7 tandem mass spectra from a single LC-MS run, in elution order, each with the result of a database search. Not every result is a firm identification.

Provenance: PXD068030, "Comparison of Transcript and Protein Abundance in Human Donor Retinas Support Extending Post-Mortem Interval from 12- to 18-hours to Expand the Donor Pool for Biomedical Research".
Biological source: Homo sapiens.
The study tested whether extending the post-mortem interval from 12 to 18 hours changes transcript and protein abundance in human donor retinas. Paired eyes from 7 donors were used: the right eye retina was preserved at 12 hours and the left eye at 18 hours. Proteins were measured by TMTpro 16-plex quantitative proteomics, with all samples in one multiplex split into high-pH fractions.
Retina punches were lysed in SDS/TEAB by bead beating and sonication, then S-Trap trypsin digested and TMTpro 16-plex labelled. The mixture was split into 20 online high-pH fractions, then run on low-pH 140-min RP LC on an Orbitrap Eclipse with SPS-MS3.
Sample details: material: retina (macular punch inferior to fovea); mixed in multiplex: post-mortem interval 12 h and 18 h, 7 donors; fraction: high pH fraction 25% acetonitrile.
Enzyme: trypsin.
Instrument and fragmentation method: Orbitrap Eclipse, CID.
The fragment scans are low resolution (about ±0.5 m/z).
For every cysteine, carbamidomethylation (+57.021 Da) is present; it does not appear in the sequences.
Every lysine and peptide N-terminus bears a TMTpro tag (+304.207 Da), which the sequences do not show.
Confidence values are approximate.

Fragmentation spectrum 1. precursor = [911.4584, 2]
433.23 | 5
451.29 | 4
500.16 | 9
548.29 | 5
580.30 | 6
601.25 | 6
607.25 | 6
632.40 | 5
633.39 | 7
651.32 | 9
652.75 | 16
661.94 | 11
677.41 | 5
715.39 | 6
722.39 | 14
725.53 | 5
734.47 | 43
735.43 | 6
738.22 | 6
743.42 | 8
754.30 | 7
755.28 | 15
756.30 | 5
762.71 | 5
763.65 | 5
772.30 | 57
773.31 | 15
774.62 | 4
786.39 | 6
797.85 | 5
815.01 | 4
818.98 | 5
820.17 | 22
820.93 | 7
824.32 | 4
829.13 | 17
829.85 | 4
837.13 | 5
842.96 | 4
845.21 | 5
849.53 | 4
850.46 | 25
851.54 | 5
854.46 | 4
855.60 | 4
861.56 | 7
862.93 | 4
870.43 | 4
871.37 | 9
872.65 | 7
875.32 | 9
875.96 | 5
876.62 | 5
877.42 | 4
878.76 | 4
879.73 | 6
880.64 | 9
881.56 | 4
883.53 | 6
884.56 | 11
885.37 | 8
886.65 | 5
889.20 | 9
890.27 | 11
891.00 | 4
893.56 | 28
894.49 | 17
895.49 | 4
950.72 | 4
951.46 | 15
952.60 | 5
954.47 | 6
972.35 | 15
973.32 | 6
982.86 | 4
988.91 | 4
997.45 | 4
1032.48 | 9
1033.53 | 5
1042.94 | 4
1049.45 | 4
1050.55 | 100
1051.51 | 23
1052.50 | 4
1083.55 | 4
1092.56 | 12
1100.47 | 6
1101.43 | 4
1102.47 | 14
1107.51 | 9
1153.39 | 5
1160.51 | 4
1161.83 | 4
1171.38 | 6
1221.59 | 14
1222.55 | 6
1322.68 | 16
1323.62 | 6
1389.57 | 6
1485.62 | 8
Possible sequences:
- QFAAQTVGNTYGNF (prob. 0.99)
Monoisotopic mass: 1820.9018 Da | Share of listed intensity explained: 48% | Protein: UBX domain-containing protein 4 (UBXN4, Q92575) | Measured neutral mass: 1820.902 Da
Fragment assignments: 433.23 [b1], 500.16 [y4], 580.30 [b2], 601.25 [y5], 633.39 [b3-H2O], 651.32 [b3], 715.39 [y6], 722.39 [b4], 754.30 [y7-H2O], 755.28 [y7-NH3], 756.30 [y7-NH3 13C], 772.30 [y7], 773.31 [y7 13C], 850.46 [b5], 851.54 [b5 13C], 871.37 [y8], 951.46 [b6], 952.60 [b6 13C], 954.47 [y9-H2O], 972.35 [y9], 973.32 [y9 13C], 1032.48 [b7-H2O], 1050.55 [b7], 1051.51 [b7 13C], 1100.47 [y10], 1101.43 [y10 13C], 1107.51 [b8], 1153.39 [y11-H2O], 1221.59 [b9], 1222.55 [b9 13C], 1322.68 [b10], 1323.62 [b10 13C], 1389.57 [y13]

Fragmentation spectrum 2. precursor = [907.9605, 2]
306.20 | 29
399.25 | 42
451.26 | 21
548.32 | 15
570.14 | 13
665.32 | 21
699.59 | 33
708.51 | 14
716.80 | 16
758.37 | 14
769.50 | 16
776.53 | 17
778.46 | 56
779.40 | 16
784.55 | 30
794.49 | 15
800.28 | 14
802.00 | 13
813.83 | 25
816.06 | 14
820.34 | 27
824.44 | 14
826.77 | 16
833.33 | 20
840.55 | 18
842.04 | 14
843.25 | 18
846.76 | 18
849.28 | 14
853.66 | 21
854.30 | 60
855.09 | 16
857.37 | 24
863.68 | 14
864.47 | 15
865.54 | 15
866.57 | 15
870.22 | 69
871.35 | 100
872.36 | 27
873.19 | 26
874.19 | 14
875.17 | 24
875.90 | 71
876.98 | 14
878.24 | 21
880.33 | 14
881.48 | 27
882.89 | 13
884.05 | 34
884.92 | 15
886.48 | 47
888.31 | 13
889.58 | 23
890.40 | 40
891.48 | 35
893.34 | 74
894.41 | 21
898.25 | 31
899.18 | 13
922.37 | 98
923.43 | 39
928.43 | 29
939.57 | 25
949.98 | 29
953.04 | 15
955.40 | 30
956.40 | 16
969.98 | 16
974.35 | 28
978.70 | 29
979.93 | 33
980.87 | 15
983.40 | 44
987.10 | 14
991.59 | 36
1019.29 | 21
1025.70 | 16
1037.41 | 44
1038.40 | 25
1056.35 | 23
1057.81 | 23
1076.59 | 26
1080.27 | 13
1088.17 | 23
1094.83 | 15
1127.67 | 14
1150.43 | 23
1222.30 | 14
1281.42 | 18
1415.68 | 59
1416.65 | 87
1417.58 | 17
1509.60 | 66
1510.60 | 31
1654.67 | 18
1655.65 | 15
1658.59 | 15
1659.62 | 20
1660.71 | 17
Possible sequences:
- SCILN[Deamidated]GTVMLDMR (prob. 0.55)
Measured neutral mass: 1813.906 Da
Fragment assignments: 306.20 [y2], 665.32 [b3 or y5], 778.46 [b4], 779.40 [b4 13C], 865.54 [y7 or a5], 893.34 [b5], 894.41 [b5 13C], 922.37 [y8], 923.43 [y8 13C], 1037.41 [y9], 1038.40 [y9 13C], 1150.43 [y10 or b8], 1281.42 [b9], 1509.60 [b11], 1510.60 [b11 13C]

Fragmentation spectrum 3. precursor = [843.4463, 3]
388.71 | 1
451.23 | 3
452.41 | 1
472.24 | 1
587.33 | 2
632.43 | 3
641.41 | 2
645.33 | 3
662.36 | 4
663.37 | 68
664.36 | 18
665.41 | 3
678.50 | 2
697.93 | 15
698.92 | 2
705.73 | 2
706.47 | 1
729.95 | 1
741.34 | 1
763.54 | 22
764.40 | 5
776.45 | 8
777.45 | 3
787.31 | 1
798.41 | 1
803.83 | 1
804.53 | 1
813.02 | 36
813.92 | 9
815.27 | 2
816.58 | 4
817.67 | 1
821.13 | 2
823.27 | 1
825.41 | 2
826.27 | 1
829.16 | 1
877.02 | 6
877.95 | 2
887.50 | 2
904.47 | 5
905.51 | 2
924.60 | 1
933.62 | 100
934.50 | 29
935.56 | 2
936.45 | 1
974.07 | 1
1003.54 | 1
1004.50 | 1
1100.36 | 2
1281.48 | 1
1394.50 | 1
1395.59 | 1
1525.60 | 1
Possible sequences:
- SQGMLDESELMVQLPDK (prob. 0.99)
Monoisotopic mass: 2527.3159 Da | Share of listed intensity explained: 74% | Protein: Cyclic nucleotide-gated channel beta-1 (CNGB1, Q14028) | Measured neutral mass: 2527.317 Da
Fragment assignments: 451.23 [y1], 632.43 [b9-H2O²⁺], 641.41 [b9²⁺], 645.33 [y3-H2O], 663.37 [y3], 664.36 [y3 13C], 697.93 [b10²⁺], 763.54 [b11²⁺], 776.45 [y4], 777.45 [y4 13C], 813.02 [b12²⁺], 877.02 [b13²⁺], 904.47 [y5], 905.51 [y5 13C], 933.62 [b14²⁺]

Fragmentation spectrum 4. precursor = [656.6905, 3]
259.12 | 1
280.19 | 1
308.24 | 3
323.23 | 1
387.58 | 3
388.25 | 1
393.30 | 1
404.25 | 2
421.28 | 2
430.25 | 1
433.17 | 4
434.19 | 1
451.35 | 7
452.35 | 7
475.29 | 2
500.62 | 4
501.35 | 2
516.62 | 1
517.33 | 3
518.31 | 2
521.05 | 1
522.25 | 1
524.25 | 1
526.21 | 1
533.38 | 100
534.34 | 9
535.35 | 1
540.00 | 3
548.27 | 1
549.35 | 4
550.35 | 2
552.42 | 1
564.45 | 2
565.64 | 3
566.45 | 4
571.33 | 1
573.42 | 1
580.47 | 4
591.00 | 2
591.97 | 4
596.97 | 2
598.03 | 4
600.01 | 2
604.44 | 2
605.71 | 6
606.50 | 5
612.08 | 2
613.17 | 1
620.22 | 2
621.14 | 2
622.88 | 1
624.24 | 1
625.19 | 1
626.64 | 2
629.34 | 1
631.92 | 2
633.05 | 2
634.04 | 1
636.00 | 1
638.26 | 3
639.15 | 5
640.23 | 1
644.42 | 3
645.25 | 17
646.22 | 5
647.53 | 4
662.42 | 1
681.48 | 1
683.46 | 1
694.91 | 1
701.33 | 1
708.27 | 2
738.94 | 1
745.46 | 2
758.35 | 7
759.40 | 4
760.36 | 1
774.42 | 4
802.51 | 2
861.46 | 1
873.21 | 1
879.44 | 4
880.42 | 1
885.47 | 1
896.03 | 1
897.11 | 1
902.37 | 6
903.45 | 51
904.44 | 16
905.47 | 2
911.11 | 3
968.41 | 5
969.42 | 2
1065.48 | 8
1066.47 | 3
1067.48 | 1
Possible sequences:
- VLQEEPPLLPGHMGF (prob. 0.99)
Monoisotopic mass: 1967.0511 Da | Share of listed intensity explained: 56% | Protein: Dual specificity mitogen-activated protein kinase kinase 7 (MAP2K7, O14733) | Measured neutral mass: 1967.050 Da
Fragment assignments: 517.33 [b2], 533.38 [y10²⁺], 549.35 [b7²⁺], 645.25 [y6], 646.22 [y6 13C], 758.35 [y7], 759.40 [y7 13C], 774.42 [b4], 903.45 [b5], 904.44 [b5 13C], 968.41 [y9], 969.42 [y9 13C], 1065.48 [y10], 1066.47 [y10 13C]

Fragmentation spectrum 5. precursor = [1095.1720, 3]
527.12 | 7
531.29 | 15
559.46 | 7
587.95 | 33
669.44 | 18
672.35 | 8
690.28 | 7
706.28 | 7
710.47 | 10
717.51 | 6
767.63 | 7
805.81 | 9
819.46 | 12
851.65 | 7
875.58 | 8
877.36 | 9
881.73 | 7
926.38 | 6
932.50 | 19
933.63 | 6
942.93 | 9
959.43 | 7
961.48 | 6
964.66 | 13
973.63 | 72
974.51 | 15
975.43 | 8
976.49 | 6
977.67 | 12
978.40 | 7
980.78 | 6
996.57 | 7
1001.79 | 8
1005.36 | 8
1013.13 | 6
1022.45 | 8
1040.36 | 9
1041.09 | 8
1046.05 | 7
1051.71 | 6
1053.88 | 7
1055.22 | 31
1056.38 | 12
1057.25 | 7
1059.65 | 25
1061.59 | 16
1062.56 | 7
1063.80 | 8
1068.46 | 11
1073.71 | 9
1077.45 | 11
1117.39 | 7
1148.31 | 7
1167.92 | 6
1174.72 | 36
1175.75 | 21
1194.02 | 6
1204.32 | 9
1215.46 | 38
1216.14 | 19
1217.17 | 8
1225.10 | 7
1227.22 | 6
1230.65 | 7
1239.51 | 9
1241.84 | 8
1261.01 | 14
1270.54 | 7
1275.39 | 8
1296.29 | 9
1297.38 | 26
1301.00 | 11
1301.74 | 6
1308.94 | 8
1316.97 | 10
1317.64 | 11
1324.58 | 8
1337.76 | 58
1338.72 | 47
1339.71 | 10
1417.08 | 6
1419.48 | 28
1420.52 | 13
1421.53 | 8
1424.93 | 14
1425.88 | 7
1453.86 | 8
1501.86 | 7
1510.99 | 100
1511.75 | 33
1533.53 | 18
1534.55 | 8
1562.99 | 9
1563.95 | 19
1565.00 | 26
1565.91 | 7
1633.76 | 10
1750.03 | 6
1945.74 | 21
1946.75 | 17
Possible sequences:
- LETRAGEEDEGEEDSDSDYEISAK as its M+1 isotope (prob. 0.90)
Monoisotopic mass: 3281.5192 Da | Share of listed intensity explained: 13% | Protein: NBAS subunit of NRZ tethering complex (NBAS, A2RRP1) | Measured neutral mass: 3282.494 Da (M+1 peak)
Fragment assignments: 531.29 [b7²⁺], 932.50 [b6], 933.63 [b6 13C], 996.57 [y6-H2O], 1061.59 [b7], 1062.56 [b7 13C], 1068.46 [b17-H2O²⁺], 1077.45 [b17²⁺], 1204.32 [y19²⁺], 1337.76 [b21²⁺], 1533.53 [y11], 1534.55 [y11 13C]

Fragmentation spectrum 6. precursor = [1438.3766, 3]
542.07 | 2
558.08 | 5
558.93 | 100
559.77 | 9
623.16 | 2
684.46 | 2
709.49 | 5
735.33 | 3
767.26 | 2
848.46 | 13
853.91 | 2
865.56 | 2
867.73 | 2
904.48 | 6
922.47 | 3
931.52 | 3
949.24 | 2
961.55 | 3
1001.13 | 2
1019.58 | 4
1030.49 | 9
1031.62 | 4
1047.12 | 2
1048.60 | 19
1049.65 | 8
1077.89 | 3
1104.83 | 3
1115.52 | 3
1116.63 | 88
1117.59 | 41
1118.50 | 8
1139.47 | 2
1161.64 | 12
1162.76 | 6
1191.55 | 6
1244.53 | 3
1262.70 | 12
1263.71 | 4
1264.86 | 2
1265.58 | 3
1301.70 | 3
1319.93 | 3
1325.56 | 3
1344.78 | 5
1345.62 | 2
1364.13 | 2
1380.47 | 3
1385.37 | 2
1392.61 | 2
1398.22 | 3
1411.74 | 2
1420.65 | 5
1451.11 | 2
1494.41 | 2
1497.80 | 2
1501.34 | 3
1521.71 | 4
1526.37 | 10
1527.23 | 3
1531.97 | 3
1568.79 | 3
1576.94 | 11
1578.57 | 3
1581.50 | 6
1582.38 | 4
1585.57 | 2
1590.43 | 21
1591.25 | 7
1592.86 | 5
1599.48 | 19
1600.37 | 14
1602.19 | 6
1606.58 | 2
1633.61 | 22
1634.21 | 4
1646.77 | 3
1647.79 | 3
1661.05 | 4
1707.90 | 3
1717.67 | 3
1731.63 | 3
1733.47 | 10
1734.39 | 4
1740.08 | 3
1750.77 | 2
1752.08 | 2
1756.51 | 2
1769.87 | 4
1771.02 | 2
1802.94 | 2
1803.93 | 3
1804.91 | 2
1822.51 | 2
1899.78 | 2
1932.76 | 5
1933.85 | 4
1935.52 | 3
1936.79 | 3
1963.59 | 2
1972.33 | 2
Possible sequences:
- DDSIITVLTGN[Deamidated]GDYYSSGNDLTNFTDIPPGGVEEK (prob. 0.90)
Monoisotopic mass: 4312.1044 Da | Share of listed intensity explained: 68% | Protein: Enoyl-CoA delta isomerase 2 (ECI2, O75521) | Measured neutral mass: 4312.108 Da
Fragment assignments: 558.93 [y8²⁺], 709.49 [y3], 735.33 [b4], 848.46 [b5], 853.91 [y13²⁺], 865.56 [y5], 922.47 [y6], 931.52 [b6-H2O], 1019.58 [y7], 1030.49 [b7-H2O], 1031.62 [b7-H2O 13C], 1048.60 [b7], 1049.65 [b7 13C], 1116.63 [y8], 1117.59 [y8 13C], 1161.64 [b8], 1162.76 [b8 13C], 1262.70 [b9], 1263.71 [b9 13C], 1301.70 [b10-H2O], 1344.78 [y10], 1345.62 [y10 13C], 1411.74 [y23²⁺], 1497.80 [y25²⁺], 1526.37 [y26²⁺], 1576.94 [y27²⁺], 1590.43 [b27-H2O²⁺], 1592.86 [y12], 1599.48 [b27²⁺], 1633.61 [y28²⁺], 1647.79 [b28²⁺], 1733.47 [y30²⁺], 1769.87 [b14], 1771.02 [b14 13C]

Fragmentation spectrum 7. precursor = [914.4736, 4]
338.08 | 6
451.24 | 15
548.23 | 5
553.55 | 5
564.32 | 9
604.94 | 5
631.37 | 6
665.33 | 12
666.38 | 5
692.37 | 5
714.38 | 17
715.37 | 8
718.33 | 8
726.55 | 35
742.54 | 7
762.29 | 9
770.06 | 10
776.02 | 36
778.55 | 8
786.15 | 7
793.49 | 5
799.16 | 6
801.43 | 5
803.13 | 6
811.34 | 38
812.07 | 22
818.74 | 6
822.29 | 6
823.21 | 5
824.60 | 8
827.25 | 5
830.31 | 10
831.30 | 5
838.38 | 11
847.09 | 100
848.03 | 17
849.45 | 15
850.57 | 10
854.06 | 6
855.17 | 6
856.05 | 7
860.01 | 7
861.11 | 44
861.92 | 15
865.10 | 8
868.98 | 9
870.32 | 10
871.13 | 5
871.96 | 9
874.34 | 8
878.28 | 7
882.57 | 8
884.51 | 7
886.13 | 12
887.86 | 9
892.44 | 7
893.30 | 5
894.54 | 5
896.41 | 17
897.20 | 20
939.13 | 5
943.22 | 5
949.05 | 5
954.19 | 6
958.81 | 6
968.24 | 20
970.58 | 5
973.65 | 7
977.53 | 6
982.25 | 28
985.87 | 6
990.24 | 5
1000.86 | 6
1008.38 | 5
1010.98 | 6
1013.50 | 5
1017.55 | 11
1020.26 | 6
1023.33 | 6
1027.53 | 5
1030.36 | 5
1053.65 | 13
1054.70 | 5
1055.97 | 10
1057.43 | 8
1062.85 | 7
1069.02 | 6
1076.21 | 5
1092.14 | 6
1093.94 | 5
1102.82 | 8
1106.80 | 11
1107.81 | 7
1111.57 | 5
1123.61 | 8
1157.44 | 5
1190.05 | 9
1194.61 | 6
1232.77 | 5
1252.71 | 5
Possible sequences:
- QEEAFTLAQEVAALEPTDDN[Deamidated]SLQALTILYR (prob. 0.90)
Monoisotopic mass: 3653.8637 Da | Share of listed intensity explained: 41% | Protein: N-alpha-acetyltransferase 25, NatB auxiliary subunit (NAA25, Q14CX7) | Measured neutral mass: 3653.865 Da
Fragment assignments: 338.08 [y2], 451.24 [y3], 564.32 [y4], 665.33 [y5], 666.38 [y5 13C], 726.55 [b10²⁺], 762.29 [b4], 776.02 [b11²⁺], 778.55 [y6], 811.34 [b12²⁺], 847.09 [b13²⁺], 849.45 [y7], 850.57 [y7 13C], 861.11 [y15²⁺], 968.24 [b15²⁺], 977.53 [y8], 982.25 [y17²⁺], 1017.55 [y18²⁺], 1123.61 [b7], 1194.61 [b8]